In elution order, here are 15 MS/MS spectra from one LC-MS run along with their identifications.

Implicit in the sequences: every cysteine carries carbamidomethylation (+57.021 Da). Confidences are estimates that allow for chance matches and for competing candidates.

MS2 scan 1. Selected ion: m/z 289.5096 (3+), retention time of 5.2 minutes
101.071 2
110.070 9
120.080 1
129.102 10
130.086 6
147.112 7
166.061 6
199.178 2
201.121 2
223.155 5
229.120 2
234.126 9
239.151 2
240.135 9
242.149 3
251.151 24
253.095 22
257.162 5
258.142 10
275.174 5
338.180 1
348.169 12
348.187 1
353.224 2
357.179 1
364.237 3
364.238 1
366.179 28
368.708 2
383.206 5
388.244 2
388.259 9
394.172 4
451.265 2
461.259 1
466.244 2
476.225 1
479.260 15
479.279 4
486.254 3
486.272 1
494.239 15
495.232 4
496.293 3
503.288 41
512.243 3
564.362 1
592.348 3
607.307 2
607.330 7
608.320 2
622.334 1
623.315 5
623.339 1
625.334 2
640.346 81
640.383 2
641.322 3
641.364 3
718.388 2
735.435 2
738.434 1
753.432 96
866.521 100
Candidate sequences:
  LIHDLQK, probability 0.99
Identified fragments: 101.071 [Imm-Q], 110.070 [Imm-H], 129.102 [y(1)-H2O], 130.086 [y(1)-NH3], 147.112 [y(1)], 223.155 [IH-CO internal], 229.120 [DL internal], 240.135 [b(4) 2+], 242.149 [LQ internal], 251.151 [IH internal], 253.095 [HD internal], 257.162 [y(2)-H2O], 258.142 [y(2)-NH3], 275.174 [y(2)], 357.179 [DLQ internal], 364.237 [b(3)], 366.179 [IHD internal], 368.708 [y(6)-NH3 2+], 388.259 [y(3)], 461.259 [b(4)-H2O], 479.260 [b(4)], 486.254 [y(4)-NH3], 494.239 [HDLQ internal], 503.288 [y(4)], 592.348 [b(5)], 622.334 [y(5)-H2O], 623.315 [y(5)-NH3], 640.346 [y(5)], 753.432 [y(6)], 866.521 [precursor]

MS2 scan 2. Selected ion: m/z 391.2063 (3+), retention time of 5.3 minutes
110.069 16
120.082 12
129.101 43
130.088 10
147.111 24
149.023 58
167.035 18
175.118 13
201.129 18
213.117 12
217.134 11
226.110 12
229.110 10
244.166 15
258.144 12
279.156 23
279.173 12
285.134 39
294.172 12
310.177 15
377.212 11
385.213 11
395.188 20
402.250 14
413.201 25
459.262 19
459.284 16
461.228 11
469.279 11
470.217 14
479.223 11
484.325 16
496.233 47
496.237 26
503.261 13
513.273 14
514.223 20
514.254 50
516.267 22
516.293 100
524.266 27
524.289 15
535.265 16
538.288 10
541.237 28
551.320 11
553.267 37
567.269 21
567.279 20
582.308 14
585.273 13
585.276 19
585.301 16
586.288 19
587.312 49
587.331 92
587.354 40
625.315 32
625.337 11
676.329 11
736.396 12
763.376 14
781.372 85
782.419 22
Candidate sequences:
  HFQTAAGGNIR, probability 0.99
Identified fragments: 110.069 [Imm-H], 120.082 [Imm-F], 175.118 [y(1)], 285.134 [b(2)], 294.172 [y(6) 2+], 385.213 [y(3)-NH3], 395.188 [b(3)-H2O], 402.250 [y(3)], 413.201 [b(3)], 459.262 [y(4)], 496.233 [b(4)-H2O], 514.254 [b(4)], 516.293 [y(5)], 567.269 [b(5)-H2O], 585.276 [b(5)], 587.331 [y(6)]

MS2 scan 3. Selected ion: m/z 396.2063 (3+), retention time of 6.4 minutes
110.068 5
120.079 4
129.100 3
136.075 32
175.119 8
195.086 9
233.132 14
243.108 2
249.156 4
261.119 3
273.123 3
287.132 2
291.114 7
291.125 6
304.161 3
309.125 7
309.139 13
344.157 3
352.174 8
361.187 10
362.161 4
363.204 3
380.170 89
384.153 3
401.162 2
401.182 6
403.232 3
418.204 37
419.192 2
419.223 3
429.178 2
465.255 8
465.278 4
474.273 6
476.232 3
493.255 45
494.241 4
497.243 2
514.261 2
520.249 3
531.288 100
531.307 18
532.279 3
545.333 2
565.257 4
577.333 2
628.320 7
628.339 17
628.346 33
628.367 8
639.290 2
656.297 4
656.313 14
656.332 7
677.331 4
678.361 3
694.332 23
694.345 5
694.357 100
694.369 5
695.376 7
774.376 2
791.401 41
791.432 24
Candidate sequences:
  HGNAIYLNER, probability 0.99
Identified fragments: 110.068 [Imm-H], 136.075 [Imm-Y], 175.119 [y(1)], 195.086 [b(2)], 243.108 [GNA internal], 287.132 [y(2)-NH3], 291.125 [b(3)-H2O], 304.161 [y(2)], 309.125 [b(3)], 352.174 [a(4)], 362.161 [b(4)-H2O], 380.170 [b(4)], 401.182 [y(3)-NH3], 418.204 [y(3)], 465.255 [a(5)], 476.232 [b(5)-NH3], 493.255 [b(5)], 514.261 [y(4)-NH3], 531.288 [y(4)], 628.320 [a(6)], 639.290 [b(6)-NH3], 656.313 [b(6)], 677.331 [y(5)-NH3], 694.357 [y(5)]

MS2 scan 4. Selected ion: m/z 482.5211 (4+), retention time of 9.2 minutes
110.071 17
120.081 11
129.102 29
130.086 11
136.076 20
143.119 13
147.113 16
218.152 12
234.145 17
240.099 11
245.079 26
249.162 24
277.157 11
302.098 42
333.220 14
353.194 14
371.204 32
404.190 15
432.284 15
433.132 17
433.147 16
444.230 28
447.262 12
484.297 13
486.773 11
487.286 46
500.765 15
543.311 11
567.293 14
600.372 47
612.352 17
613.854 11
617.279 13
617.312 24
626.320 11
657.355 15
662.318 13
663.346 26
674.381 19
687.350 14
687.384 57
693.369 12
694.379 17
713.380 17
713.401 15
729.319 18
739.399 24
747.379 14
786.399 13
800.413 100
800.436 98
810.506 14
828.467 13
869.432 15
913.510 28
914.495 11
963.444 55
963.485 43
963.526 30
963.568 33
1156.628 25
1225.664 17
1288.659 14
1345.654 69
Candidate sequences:
  VGHIQGHGTIVGPNQVSVK, probability 0.99
Identified fragments: 110.071 [Imm-H], 129.102 [a(2)], 130.086 [y(1)-NH3], 147.113 [y(1)], 333.220 [y(3)], 432.284 [y(4)], 444.230 [b(9) 2+], 500.765 [b(10) 2+], 543.311 [y(5)-NH3], 657.355 [y(6)-NH3], 674.381 [y(6)], 739.399 [b(15)-H2O 2+], 786.399 [b(8)], 828.467 [y(8)], 869.432 [b(9)-H2O], 914.495 [y(18) 2+], 1156.628 [b(12)]

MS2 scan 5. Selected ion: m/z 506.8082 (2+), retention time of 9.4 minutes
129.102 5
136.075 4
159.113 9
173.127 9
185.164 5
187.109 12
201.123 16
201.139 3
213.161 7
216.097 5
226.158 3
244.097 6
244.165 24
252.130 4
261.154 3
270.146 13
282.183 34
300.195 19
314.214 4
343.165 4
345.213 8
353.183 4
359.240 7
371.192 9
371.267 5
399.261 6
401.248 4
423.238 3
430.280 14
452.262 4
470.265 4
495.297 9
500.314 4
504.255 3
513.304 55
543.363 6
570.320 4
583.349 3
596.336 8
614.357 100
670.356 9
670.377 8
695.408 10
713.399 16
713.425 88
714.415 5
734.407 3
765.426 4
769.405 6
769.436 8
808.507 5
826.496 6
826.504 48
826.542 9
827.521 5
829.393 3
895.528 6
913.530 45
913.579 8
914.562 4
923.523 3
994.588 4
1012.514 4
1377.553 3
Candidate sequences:
  VSIVTPATPK, probability 0.99
Identified fragments: 129.102 [y(1)-H2O], 159.113 [a(2)], 173.127 [SI-CO internal], 185.164 [IV-CO internal], 187.109 [b(2)], 201.123 [SI internal], 213.161 [IV internal], 244.165 [y(2)], 270.146 [TPA internal], 282.183 [b(3)-H2O], 300.195 [b(3)], 345.213 [y(3)], 371.192 [TPAT internal], 371.267 [a(4)], 399.261 [b(4)], 495.297 [y(5)-H2O], 500.314 [b(5)], 513.304 [y(5)], 596.336 [y(6)-H2O], 614.357 [y(6)], 695.408 [y(7)-H2O], 713.425 [y(7)], 769.436 [b(8)], 808.507 [y(8)-H2O], 826.504 [y(8)], 895.528 [y(9)-H2O], 913.530 [y(9)]

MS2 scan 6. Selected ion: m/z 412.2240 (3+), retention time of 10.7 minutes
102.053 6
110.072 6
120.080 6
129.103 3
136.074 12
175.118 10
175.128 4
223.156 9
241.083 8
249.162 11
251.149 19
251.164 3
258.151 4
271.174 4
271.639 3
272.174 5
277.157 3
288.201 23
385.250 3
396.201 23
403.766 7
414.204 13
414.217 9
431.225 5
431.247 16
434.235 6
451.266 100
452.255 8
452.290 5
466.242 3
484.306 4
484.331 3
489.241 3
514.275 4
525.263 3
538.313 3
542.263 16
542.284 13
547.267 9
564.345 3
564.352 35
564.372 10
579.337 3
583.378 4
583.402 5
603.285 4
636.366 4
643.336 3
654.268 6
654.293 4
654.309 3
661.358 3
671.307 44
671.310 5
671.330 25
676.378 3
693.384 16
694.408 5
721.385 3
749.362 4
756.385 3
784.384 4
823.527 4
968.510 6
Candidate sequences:
  HLYQELYLR, probability 0.99
Identified fragments: 102.053 [Imm-E], 110.072 [Imm-H], 136.074 [Imm-Y], 175.118 [y(1)], 223.156 [a(2)], 251.149 [b(2)], 271.174 [y(2)-NH3], 271.639 [b(4) 2+], 288.201 [y(2)], 396.201 [b(3)-H2O], 414.217 [b(3)], 434.235 [y(3)-NH3], 451.266 [y(3)], 514.275 [a(4)], 542.263 [b(4)], 564.352 [y(4)], 654.293 [b(5)-NH3], 671.310 [b(5)], 676.378 [y(5)-NH3], 693.384 [y(5)], 784.384 [b(6)]

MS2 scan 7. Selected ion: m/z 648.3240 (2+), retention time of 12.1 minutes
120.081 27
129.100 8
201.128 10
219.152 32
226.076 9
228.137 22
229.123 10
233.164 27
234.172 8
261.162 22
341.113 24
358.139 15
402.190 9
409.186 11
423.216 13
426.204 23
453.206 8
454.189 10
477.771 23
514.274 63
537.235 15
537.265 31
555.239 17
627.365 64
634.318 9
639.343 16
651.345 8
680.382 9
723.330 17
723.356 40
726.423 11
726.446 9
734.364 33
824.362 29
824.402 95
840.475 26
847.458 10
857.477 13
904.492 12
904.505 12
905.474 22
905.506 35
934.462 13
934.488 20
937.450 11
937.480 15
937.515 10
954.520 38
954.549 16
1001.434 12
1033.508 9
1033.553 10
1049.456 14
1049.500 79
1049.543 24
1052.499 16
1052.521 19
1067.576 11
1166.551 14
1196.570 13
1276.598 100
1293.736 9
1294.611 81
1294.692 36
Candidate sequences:
  VFDSLTDEELK, probability 0.90
Identified fragments: 120.081 [Imm-F], 219.152 [a(2)], 734.364 [y(6)], 934.462 [y(8)], 1049.500 [y(9)], 1196.570 [y(10)]

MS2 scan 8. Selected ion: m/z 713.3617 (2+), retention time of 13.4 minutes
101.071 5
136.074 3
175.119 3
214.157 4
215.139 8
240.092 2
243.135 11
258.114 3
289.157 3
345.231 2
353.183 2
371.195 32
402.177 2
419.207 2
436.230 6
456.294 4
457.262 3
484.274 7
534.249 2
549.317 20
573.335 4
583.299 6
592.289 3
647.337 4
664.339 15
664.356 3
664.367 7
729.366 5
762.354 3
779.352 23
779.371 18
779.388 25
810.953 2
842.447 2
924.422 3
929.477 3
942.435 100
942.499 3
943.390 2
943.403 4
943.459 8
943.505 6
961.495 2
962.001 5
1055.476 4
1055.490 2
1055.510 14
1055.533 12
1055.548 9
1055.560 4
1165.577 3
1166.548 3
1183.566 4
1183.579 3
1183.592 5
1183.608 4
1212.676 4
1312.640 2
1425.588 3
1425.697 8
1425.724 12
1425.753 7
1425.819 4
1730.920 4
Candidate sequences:
  LEQIYNDIFNR at M+1, probability 0.90
Identified fragments: 101.071 [Imm-Q], 136.074 [Imm-Y], 175.119 [y(1)], 215.139 [a(2)], 243.135 [b(2)], 289.157 [y(2)], 353.183 [b(3)-H2O], 371.195 [b(3)], 419.207 [y(3)-NH3], 436.230 [y(3)], 484.274 [b(4)], 549.317 [y(4)], 647.337 [b(5)], 664.339 [y(5)], 924.422 [y(7)-NH3], 1165.577 [y(9)-NH3]

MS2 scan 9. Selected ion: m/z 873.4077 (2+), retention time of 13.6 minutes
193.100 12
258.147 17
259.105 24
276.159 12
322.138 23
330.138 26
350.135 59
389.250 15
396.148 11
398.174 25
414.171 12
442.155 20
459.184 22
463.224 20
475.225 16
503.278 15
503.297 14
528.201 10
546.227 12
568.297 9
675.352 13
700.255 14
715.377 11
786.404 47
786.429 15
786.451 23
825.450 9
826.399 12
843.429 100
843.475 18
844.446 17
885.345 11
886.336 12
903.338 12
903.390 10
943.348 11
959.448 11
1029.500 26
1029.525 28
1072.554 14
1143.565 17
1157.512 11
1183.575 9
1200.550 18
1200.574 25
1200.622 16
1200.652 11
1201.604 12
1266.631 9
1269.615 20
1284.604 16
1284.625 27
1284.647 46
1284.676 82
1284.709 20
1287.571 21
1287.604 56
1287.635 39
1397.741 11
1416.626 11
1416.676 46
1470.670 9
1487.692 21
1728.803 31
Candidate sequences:
  SGNAESGNWGPWNLEK, probability 0.99
Identified fragments: 258.147 [y(2)-H2O], 259.105 [b(3)], 276.159 [y(2)], 330.138 [b(4)], 442.155 [b(5)-NH3], 459.184 [b(5)], 503.278 [y(4)], 528.201 [b(6)-H2O], 700.255 [b(8)-NH3], 786.404 [y(6)], 826.399 [y(7)-NH3], 843.429 [y(7)], 885.345 [b(9)-H2O], 886.336 [b(9)-NH3], 943.348 [b(10)-NH3], 1029.525 [y(8)], 1143.565 [y(9)], 1183.575 [y(10)-NH3], 1200.574 [y(10)], 1269.615 [y(11)-H2O], 1287.604 [y(11)], 1416.676 [y(12)], 1470.670 [y(13)-NH3], 1487.692 [y(13)]

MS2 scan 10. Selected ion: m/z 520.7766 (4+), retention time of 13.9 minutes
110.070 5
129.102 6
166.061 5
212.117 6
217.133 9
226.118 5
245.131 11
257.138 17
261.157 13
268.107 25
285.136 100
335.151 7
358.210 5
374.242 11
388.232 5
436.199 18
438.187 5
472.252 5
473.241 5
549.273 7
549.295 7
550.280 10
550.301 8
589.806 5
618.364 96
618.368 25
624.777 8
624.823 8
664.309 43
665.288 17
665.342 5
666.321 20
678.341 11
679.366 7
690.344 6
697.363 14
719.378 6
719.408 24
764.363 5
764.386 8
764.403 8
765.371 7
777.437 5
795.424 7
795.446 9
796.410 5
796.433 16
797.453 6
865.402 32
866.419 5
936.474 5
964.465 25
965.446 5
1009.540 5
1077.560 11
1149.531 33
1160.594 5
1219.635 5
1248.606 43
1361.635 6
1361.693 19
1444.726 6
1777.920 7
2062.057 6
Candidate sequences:
  FHPTAWSHGQVLTPFLNK, probability 0.90
Identified fragments: 110.070 [Imm-H], 129.102 [y(1)-H2O], 217.133 [PF-CO internal], 245.131 [PF internal], 261.157 [y(2)], 285.136 [b(2)], 374.242 [y(3)], 618.364 [y(5)], 719.408 [y(6)], 1149.531 [b(10)], 1248.606 [b(11)], 1361.693 [b(12)], 1444.726 [b(13)-H2O]

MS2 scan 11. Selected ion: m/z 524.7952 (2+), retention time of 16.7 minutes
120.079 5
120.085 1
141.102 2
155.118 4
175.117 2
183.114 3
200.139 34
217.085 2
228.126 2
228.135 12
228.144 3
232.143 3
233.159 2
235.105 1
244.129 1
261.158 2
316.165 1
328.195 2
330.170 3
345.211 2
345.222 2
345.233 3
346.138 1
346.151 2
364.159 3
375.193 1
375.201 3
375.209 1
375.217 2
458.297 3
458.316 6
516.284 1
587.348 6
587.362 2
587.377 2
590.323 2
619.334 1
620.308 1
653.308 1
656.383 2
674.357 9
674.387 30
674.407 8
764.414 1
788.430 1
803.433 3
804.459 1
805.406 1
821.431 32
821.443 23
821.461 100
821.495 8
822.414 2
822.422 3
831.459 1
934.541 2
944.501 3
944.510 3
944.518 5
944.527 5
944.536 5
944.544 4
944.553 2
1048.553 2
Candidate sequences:
  NIFSEIIGR, probability 0.99
Identified fragments: 120.079 [Imm-F], 175.117 [y(1)], 200.139 [a(2)], 228.135 [b(2)], 232.143 [y(2)], 328.195 [y(3)-NH3], 345.222 [y(3)], 375.201 [b(3)], 458.316 [y(4)], 516.284 [precursor-NH3 2+], 587.348 [y(5)], 656.383 [y(6)-H2O], 674.387 [y(6)], 803.433 [y(7)-H2O], 821.443 [y(7)], 934.541 [y(8)]

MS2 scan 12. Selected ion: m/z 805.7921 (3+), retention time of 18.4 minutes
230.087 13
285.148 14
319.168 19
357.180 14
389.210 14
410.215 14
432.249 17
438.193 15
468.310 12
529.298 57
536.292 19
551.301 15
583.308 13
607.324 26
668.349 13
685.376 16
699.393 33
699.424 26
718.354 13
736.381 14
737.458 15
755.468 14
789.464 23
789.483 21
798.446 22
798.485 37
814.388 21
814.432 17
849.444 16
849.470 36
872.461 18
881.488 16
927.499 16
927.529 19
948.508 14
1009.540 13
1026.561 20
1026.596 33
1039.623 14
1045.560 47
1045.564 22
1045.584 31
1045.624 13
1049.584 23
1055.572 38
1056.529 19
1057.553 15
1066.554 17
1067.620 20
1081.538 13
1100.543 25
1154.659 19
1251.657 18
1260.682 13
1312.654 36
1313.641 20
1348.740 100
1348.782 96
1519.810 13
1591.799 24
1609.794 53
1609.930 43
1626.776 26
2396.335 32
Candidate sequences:
  ILQISVTGPGTPPNEIVGLPIGDK, probability 0.90
Identified fragments: 319.168 [y(3)], 357.180 [NEI internal], 432.249 [y(4)], 468.310 [b(4)], 529.298 [y(5)], 699.393 [y(7)], 737.458 [b(7)-H2O], 755.468 [b(7)], 798.485 [y(8)], 872.461 [y(18)-H2O 2+], 881.488 [y(18) 2+], 1039.623 [a(11)], 1049.584 [b(11)-H2O], 1067.620 [b(11)], 1154.659 [y(11)], 1348.740 [y(13)]

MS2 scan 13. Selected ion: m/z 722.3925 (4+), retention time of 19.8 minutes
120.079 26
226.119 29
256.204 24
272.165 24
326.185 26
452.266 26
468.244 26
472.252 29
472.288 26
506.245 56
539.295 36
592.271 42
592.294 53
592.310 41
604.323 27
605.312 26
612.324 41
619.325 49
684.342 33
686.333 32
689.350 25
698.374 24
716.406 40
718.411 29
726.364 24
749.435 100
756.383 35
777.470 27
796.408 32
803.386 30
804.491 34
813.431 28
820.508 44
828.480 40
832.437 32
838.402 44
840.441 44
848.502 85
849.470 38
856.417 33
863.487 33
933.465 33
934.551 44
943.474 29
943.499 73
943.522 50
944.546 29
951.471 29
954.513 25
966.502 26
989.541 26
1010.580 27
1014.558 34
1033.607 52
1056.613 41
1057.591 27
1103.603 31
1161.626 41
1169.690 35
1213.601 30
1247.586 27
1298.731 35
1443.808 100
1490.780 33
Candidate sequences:
  TGITLDKVDLIEINEAFAPQVLACQK, probability 0.90
Identified fragments: 120.079 [Imm-F], 272.165 [b(3)], 472.252 [b(9) 2+], 506.245 [y(4)], 619.325 [y(5)], 718.411 [y(6)], 828.480 [b(8)], 863.487 [b(16) 2+], 943.499 [b(9)], 1014.558 [y(9)], 1056.613 [b(10)], 1161.626 [y(10)], 1169.690 [b(11)], 1298.731 [b(12)]

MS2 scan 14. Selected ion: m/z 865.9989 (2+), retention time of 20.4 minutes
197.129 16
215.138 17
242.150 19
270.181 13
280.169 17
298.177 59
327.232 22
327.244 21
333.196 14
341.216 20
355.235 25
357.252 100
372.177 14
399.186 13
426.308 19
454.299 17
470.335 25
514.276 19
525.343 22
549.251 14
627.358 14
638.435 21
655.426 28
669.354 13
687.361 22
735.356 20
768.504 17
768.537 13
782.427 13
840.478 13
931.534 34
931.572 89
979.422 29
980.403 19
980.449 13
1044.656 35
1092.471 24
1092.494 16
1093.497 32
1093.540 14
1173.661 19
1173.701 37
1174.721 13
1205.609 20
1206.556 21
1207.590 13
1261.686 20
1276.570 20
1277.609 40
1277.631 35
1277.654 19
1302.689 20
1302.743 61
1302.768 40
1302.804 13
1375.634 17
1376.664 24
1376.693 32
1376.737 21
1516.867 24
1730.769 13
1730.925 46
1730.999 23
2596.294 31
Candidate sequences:
  ITTIEEIYLNALPIK, probability 0.99
Identified fragments: 197.129 [b(2)-H2O], 215.138 [b(2)], 298.177 [b(3)-H2O], 357.252 [y(3)], 372.177 [IEE internal], 470.335 [y(4)], 655.426 [y(6)], 669.354 [b(6)-H2O], 687.361 [b(6)], 768.504 [y(7)], 782.427 [b(7)-H2O], 931.572 [y(8)], 1044.656 [y(9)], 1173.701 [y(10)], 1261.686 [b(11)], 1302.743 [y(11)], 1516.867 [y(13)], 1730.999 [precursor]

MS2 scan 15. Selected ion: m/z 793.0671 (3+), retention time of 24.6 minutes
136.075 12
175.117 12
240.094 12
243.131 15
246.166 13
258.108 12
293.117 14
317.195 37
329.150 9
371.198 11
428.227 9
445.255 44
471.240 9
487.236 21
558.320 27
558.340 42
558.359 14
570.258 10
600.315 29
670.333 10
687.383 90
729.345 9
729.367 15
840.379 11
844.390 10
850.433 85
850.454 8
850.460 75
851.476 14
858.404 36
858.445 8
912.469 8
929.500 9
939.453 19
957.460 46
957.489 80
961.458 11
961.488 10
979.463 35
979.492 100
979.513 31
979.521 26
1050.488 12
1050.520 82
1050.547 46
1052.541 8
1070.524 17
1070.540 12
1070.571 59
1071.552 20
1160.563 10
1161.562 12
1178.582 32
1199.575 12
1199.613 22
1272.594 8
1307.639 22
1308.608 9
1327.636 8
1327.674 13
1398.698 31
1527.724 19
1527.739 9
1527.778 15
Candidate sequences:
  IGMGQIEEVIEQAEYELQAAR, probability 0.99
Identified fragments: 136.075 [Imm-Y], 175.117 [y(1)], 258.108 [EQ internal], 293.117 [EY internal], 317.195 [y(3)], 329.150 [EQA internal], 428.227 [y(4)-NH3], 445.255 [y(4)], 487.236 [b(5)], 558.340 [y(5)], 600.315 [b(6)], 687.383 [y(6)], 729.367 [b(7)], 840.379 [b(8)-H2O], 850.433 [y(7)], 858.404 [b(8)], 939.453 [b(9)-H2O], 957.460 [b(9)], 961.488 [y(8)-H2O], 979.492 [y(8)], 1050.520 [y(9)], 1052.541 [b(10)-H2O], 1070.540 [b(10)], 1160.563 [y(10)-H2O], 1161.562 [y(10)-NH3], 1178.582 [y(10)], 1199.613 [b(11)], 1307.639 [y(11)], 1327.674 [b(12)], 1398.698 [b(13)], 1527.739 [b(14)]

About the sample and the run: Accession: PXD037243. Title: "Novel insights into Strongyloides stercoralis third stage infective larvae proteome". Biological source: Strongyloides stercoralis. Sample conditions: material: infective third-stage larvae (iL3); time: 3 days agar plate culture; extract: RapiGest SF in TEAB lysate, tryptic digest. The digestion used trypsin. Acquisition was done on TripleTOF 5600.